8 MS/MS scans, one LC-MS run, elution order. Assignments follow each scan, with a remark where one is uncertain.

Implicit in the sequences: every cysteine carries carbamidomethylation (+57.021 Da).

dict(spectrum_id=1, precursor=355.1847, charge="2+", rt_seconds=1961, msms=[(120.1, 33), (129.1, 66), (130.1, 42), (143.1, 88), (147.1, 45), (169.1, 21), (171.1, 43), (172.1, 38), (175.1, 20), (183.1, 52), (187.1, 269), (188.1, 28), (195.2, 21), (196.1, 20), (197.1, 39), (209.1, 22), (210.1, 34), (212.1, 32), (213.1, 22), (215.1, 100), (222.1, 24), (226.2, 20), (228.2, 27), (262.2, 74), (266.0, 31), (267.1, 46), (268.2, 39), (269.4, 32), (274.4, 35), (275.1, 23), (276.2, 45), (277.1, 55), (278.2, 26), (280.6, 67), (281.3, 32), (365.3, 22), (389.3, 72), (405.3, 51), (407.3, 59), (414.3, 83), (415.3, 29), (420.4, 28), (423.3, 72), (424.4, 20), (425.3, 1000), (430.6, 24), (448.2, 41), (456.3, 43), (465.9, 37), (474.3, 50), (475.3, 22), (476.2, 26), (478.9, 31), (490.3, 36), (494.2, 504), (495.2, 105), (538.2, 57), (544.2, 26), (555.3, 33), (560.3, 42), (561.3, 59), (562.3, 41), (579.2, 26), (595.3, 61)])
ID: GGGIYSR, leaning, 80%
Marked peaks: 175.1 is y1, 262.2 is y2, 425.3 is y3, 448.2 is b5, 595.3 is y5

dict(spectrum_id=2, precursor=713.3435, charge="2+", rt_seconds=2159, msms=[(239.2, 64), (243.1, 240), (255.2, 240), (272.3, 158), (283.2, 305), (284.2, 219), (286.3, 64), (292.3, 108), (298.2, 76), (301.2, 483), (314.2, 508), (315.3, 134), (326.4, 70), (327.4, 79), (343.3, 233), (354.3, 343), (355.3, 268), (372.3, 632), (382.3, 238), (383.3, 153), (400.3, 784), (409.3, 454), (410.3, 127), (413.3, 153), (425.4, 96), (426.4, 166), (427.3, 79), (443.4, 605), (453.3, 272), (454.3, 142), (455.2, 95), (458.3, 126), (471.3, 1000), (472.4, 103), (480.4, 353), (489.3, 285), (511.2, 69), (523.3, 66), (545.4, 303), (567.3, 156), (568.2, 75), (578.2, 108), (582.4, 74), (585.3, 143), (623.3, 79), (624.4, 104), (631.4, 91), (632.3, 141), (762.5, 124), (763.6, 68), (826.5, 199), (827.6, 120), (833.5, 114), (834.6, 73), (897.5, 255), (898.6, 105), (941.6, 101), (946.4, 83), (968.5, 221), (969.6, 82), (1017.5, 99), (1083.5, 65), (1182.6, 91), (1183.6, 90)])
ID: VGDADAAM[Oxidation]AKAPHR, tentative, 60%
Marked peaks: 272.3 is b3, 343.3 is b4, 409.3 is y3, 410.3 is y3 isotope, 458.3 is b5, 480.4 is y4, 511.2 is b6-H2O, 578.2 is y11++, 582.4 is b7-H2O, 826.5 is y7, 827.6 is y7 isotope, 897.5 is y8, 898.6 is y8 isotope, 946.4 is b10, 968.5 is y9, 969.6 is y9 isotope, 1017.5 is b11, 1083.5 is y10

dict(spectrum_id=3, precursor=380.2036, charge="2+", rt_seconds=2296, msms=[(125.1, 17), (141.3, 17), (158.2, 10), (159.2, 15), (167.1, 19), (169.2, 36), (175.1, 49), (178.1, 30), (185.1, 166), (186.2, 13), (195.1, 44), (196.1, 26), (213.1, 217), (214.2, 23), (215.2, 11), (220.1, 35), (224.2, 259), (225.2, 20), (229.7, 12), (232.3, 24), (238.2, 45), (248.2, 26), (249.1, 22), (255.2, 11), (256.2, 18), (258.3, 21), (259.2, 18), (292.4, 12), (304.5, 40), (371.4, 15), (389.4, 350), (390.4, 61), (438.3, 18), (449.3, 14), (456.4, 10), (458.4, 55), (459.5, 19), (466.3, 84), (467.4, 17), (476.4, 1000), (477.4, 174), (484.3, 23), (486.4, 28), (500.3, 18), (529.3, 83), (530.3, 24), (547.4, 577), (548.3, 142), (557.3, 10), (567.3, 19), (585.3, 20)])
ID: DPASLTR, tentative, 60%; else DPASITR, doubtful, 25%
Marked peaks under the best match: 175.1 is y1, 185.1 is a2, 195.1 is b2-H2O, 213.1 is b2, 258.3 is y2-H2O, 389.4 is y3, 390.4 is y3 isotope, 458.4 is y4-H2O, 459.5 is y4-H2O isotope, 466.3 is b5-H2O, 467.4 is b5-H2O isotope, 476.4 is y4, 477.4 is y4 isotope, 484.3 is b5, 529.3 is y5-H2O, 547.4 is y5, 548.3 is y5 isotope

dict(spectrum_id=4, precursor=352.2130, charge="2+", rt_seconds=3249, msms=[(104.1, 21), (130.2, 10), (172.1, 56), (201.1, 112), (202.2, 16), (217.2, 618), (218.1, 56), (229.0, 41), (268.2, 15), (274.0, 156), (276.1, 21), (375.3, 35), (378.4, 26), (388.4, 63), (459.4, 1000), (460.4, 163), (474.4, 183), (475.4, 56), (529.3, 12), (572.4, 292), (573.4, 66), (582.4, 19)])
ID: MLAGLAK, fairly confident, 90%
Mods: none | Chemical formula: C31H58N8O8S | Precursor mass error: +2.3 ppm | Share of listed intensity explained: 76% | Protein match: Elongation factor G 1 (fusA1, Q6MJ13) | Protein positions: 429-435
Marked peaks: 201.1 is y2-NH3, 217.2 is a2, 388.4 is y4, 459.4 is y5, 460.4 is y5 isotope, 572.4 is y6, 573.4 is y6 isotope

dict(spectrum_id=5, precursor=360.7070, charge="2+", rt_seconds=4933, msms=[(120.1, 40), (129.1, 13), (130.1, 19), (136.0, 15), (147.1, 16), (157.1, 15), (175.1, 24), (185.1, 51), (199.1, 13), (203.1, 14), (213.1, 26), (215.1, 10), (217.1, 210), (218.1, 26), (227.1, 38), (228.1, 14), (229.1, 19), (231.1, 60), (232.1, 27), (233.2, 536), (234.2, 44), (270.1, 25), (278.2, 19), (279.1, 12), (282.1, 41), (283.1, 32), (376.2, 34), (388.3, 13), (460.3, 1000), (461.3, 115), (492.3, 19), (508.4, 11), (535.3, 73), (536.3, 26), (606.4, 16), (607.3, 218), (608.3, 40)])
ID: LAFQGGK, doubtful, 35%
Marked peaks: 120.1 is immonium F, 185.1 is b2, 460.3 is b4, 461.3 is b4 isotope, 607.3 is y6, 608.3 is y6 isotope

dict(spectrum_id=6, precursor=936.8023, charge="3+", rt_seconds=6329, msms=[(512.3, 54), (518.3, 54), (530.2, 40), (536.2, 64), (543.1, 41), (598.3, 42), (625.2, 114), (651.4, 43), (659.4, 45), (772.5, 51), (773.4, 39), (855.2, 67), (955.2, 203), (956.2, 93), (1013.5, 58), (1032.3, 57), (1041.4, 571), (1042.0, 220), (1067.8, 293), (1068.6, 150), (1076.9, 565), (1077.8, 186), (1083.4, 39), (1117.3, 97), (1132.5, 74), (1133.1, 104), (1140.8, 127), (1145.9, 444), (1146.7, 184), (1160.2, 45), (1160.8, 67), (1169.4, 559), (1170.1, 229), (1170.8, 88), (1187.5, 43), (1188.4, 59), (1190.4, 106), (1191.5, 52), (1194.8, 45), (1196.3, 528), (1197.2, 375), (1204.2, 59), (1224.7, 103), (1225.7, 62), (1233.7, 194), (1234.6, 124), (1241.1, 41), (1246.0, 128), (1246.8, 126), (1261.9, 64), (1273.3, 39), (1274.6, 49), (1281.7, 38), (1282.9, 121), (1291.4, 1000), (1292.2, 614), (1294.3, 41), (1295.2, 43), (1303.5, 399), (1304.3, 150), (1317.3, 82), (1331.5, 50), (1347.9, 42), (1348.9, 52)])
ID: no confident match

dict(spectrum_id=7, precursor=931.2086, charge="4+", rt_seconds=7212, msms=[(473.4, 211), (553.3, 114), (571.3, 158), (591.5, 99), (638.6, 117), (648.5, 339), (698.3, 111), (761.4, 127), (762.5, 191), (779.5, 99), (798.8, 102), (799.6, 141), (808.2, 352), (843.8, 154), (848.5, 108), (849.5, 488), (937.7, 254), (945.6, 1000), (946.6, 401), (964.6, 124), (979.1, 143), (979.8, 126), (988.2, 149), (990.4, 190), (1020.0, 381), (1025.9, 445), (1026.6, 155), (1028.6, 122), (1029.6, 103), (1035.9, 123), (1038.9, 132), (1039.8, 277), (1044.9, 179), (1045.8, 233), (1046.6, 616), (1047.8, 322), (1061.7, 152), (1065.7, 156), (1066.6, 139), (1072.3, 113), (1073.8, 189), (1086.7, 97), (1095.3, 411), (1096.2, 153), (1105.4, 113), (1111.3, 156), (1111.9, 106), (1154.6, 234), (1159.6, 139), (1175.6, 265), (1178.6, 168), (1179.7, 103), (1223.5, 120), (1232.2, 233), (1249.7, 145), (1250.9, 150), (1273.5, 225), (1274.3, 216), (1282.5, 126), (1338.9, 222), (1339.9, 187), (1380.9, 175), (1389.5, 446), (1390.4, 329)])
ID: no peptide assigned

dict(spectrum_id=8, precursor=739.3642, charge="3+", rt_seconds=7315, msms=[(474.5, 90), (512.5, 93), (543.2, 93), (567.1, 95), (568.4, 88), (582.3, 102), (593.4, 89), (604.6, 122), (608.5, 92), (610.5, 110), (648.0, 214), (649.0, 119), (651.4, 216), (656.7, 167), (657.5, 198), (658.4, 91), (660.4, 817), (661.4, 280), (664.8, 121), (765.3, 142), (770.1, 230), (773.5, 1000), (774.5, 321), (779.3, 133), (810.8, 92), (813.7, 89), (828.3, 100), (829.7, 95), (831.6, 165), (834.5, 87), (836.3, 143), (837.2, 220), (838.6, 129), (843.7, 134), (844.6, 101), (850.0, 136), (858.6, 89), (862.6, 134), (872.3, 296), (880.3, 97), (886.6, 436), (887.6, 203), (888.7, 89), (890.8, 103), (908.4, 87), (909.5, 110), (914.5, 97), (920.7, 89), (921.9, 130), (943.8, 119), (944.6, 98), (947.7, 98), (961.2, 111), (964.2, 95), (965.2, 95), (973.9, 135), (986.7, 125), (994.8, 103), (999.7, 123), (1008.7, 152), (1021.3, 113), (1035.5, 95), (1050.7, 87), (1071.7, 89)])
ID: not identified

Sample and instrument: Sample conditions: organism: Bdellovibrio bacteriovorus; material: cells; extract: sucrose gradient top fraction (soluble cytosolic proteins); method: LTQ Orbitrap Velos, CID, 120 min stepped gradient. The digestion used trypsin. The fragments were produced by CID. Low-resolution MS/MS; allow 0.5 m/z on fragment masses.